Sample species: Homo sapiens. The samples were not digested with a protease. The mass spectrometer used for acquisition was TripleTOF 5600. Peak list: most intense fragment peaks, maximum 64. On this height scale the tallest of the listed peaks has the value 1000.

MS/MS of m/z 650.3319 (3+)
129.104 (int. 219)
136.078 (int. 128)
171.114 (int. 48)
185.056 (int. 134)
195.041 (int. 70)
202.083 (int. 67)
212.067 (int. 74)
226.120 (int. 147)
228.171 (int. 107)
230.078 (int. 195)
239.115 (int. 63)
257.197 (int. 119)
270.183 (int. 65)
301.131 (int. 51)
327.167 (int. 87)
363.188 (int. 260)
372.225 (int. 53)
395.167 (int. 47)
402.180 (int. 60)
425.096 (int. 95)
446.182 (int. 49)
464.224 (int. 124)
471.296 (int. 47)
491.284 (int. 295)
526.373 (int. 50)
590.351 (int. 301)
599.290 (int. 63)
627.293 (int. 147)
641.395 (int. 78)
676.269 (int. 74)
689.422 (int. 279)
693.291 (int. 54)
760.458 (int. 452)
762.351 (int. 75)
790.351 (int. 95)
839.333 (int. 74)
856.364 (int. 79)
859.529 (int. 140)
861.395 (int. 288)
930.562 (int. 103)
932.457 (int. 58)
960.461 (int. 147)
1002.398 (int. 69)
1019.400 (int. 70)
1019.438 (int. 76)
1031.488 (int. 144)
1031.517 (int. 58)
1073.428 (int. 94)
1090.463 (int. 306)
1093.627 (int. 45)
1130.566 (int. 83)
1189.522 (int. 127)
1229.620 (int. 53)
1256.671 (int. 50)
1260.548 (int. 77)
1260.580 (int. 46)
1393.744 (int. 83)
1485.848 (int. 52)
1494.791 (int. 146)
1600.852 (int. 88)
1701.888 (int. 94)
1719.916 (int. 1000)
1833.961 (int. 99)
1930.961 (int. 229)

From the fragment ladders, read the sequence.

From precursor m/z 650.3319 and charge 3+, the neutral mass comes to 1947.974 Da.

y ions read from the C-terminal end; the starting point is water plus a proton (19.018):
y? 363.188: +344.170 = a gap (residues unknown)
y? 491.284: +128.096 = K
y? 590.351: +99.067 = V
y? 689.422: +99.071 = V
y? 760.458: +71.036 = A
y? 859.529: +99.071 = V
y? 930.562: +71.033 = A
y? 1093.627: +163.065 = Y
y? 1256.671: +163.044 = Y
y? 1393.744: +137.073 = H
y? 1494.791: +101.047 = T
y? 1719.916: +225.125 = a gap that may be P + Q (this step gives no order)
y? 1833.961: +114.045 = N
Intact peptide (MH+) less the final y ion: 115.02 = D

b series from the N-terminal end, starting value H+ (1.007):
b2 230.078: +229.071 = a gap that may be D + N (this step gives no order)
b? 693.291: +463.213 = a gap (residues unknown)
b? 856.364: +163.073 = Y
b? 1019.438: +163.074 = Y
b? 1090.463: +71.025 = A
b? 1189.522: +99.059 = V

That gives DN<225.125>THYYAVAVVK<344.170>; these steps do not settle the rest.

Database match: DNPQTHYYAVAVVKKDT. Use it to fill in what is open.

The gap of 225.125 is PQ, calculated 225.111.
The gap of 344.170 is KDT, calculated 344.170.
Total: 1947.969 Da calculated, 1947.974 Da from the precursor.

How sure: very high, 99%
Ion assignments: 136.078: immonium Y, 171.114: internal AV, 202.083: a2, 212.067: b2-H2O, 226.120: internal PQ, 228.171: internal VK, 230.078: b2, 239.115: internal TH, 257.197: internal KK, 270.183: internal VAV, 301.131: internal HY, 327.167: internal PQT, 363.188: y3, 372.225: y7-NH3 2+, 402.180: internal THY, 464.224: internal PQTH, 471.296: internal VKKD, 491.284: y4, 590.351: y5, 627.293: internal PQTHY, 676.269: b6-NH3, 689.422: y6, 693.291: b6, 760.458: y7, 790.351: internal PQTHYY, 839.333: b7-NH3, 856.364: b7, 859.529: y8, 930.562: y9, 1002.398: b8-NH3, 1019.438: b8, 1073.428: b9-NH3, 1090.463: b9, 1093.627: y10, 1189.522: b10, 1256.671: y11, 1260.580: b11, 1393.744: y12, 1494.791: y13, 1701.888: y15-H2O, 1719.916: y15, 1833.961: y16